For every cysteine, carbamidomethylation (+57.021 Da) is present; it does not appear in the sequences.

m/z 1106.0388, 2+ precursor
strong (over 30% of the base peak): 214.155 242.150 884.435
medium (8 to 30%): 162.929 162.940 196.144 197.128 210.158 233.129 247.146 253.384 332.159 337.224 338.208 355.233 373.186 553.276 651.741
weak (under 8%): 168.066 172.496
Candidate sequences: {"QILVGDIGDSVDDPYACFVK": "toss-up, 60%"}
Assignments: y4 553.276, y7 +PYA 884.435, b2 +QI 242.150, b3 +L 355.233, b3-H2O 337.224, b3-NH3 338.208, a2 214.155, int FV 247.146, int PYA 332.159

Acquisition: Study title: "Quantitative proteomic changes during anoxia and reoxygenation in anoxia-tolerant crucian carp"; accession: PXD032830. Tissue lysis, acetone precipitation, reduction and alkylation, trypsin digestion, ZipTip C18 cleanup; nano-LC on a 50 cm PepMap C18 column with a Q Exactive, data-dependent top-10 HCD, label-free quantification. Cleavage enzyme: trypsin. These spectra were measured on Q Exactive.